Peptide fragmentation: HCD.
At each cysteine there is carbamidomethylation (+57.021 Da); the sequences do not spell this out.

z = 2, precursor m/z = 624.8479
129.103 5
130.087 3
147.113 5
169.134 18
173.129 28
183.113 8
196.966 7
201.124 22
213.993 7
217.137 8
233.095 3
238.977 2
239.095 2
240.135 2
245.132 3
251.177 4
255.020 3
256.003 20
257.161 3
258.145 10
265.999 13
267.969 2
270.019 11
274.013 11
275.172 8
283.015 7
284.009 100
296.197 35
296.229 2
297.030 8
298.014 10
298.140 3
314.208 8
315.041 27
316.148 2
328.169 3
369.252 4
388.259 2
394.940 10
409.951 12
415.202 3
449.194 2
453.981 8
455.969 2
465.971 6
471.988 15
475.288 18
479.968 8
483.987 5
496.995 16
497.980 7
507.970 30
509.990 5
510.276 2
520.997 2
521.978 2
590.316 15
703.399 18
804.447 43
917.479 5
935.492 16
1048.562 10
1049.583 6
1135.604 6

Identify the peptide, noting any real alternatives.
ISLMTLDSLQK
Estimated confidence: 0.99
Also possible: none found

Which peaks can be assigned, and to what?
m/z 147.113: y1
m/z 275.172: y2
m/z 388.259: y3
m/z 475.288: y4
m/z 590.316: y5
m/z 703.399: y6
m/z 804.447: y7
m/z 935.492: y8
m/z 1135.604: y10
m/z 201.124: b2
m/z 314.208: b3
m/z 129.103: y1-H2O
m/z 130.087: y1-NH3
m/z 257.161: y2-H2O
m/z 258.145: y2-NH3
m/z 917.479: y8-H2O
m/z 183.113: b2-H2O
m/z 296.197: b3-H2O
m/z 173.129: a2
m/z 298.140: int LDS-H2O
m/z 316.148: int LDS